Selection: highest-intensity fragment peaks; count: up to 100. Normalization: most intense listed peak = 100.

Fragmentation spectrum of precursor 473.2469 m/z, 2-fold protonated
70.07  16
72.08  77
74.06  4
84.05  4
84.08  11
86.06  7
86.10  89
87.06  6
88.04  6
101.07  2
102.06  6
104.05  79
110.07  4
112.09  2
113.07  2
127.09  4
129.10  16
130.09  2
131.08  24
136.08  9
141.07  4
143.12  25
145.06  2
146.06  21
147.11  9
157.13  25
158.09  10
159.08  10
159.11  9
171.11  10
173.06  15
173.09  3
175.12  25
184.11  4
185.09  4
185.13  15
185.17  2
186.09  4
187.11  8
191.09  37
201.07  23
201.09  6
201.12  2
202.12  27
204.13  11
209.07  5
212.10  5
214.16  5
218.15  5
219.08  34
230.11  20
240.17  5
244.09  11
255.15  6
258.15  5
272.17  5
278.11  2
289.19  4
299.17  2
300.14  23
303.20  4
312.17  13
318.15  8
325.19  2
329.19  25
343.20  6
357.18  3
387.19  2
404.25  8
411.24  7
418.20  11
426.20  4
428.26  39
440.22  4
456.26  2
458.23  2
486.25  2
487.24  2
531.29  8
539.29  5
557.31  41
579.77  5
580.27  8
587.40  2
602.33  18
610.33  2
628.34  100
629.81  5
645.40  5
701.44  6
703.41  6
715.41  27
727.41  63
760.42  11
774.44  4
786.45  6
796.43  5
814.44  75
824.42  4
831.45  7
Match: MSVAEVGPR 99%
Molecular formula: C39H68N12O13S
Calculated monoisotopic mass: 944.4750 Da
Bond coverage: 8 of 8
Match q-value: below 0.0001
Measured neutral mass: 944.479 Da
Order not fixed by the main ion series: none
Annotation:
  70.07 imm P
  72.08 imm V
  84.05 imm E-H2O
  102.06 imm E
  104.05 imm M
  112.09 imm R-NH3
  143.12 internal VA-CO
  158.09 y1-NH3
  159.11 internal SV-CO
  171.11 internal VA
  173.09 internal AE-CO
  175.12 y1
  187.11 internal SV
  191.09 a2
  201.07 b2-H2O
  201.09 internal AE
  219.08 b2
  255.15 y2-NH3
  258.15 internal SVA
  272.17 y2
  300.14 b3-H2O
  312.17 y3-NH3
  318.15 b3
  329.19 y3
  357.18 internal AEVG
  387.19 internal SVAE
  411.24 y4-NH3
  428.26 y4
  539.29 y5-H2O
  557.31 y5
  610.33 y6-H2O
  628.34 y6
  727.41 y7
  796.43 y8-H2O
  814.44 y8

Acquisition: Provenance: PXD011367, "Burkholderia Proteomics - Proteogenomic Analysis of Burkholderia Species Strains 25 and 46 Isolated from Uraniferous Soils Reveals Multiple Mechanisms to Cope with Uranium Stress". The analysed material came from Burkholderia sp. H5.7(2011). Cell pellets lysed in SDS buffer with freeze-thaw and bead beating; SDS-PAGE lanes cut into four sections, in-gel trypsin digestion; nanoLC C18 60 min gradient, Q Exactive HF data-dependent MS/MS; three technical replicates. Recorded for this sample: strain: SRS-46; genome: SAMN08567954; material: cells; treatment: untreated (no uranium); dose: 0 µM uranium; time: 1 day; medium: 4 M medium with 0.04% yeast extract. enzyme=trypsin.